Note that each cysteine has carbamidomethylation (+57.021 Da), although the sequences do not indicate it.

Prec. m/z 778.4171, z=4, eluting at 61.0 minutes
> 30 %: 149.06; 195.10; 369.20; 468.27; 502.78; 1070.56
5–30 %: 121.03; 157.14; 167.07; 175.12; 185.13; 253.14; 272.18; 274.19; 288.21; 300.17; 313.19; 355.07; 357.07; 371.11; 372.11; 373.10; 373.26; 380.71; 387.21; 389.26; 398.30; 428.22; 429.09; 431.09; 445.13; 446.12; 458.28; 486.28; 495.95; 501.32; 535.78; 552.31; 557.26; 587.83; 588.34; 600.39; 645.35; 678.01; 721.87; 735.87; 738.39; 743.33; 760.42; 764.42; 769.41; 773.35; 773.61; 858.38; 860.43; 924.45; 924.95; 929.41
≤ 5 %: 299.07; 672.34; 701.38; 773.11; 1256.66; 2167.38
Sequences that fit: {"PSATSIPAILKALQDEWDAVMLHSFTLR": "highly likely, 85%"}
Modifications: none | Explained intensity: 26% | Backbone bonds with an ion: 12 of 27 | Species: Homo sapiens | Stretches of unproven order: P1-K11, A12-L13, D15-E16, M21-L22, H23-F25
Fragment annotation:
y1	175.12
y2	288.21
int. ALQ	313.19
y6++	380.71
y3	389.26
int. ALQD	428.22
y8++	502.78
y9++	552.31
y10++	587.83
y11++	645.35
y17+++	678.01
y12++	738.39
y6	760.42
y14++	860.43
y15++	924.45
y15++ iso1	924.95

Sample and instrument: The sample was taken from Homo sapiens. Fragmentation used: HCD.